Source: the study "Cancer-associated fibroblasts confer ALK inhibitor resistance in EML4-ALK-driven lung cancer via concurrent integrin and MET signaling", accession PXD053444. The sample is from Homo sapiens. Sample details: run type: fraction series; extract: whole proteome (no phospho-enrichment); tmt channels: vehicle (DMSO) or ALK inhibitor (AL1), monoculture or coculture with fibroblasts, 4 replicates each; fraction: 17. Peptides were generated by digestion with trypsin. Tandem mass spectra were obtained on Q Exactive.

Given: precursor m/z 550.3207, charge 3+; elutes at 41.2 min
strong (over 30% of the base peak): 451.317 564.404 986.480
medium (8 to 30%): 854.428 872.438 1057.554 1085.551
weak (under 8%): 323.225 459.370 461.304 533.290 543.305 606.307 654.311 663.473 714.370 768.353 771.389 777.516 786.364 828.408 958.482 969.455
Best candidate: SLWRGNGTNVIK[+304.2071], probability 0.99
Modified residues: a TMTpro tag on K12
Elemental formula: C67[13C]7H122N20[15N]2O20
Calculated mass: 1647.9381 Da
Precursor mass error: +1.3 ppm
Matched intensity: 92%
Backbone bonds with an ion: 7 of 11
Stretches of unproven order: S1-R4, G5-N6
What each peak is: y_1 451.317, b_4 543.305, y_2 564.404, y_3 663.473, b_6 714.370, b_7 771.389, y_4 777.516, b_8-H2O 854.428, b_8 872.438, a_9 958.482, b_9-NH3 969.455, b_9 986.480, a_10 1057.554, b_10 1085.551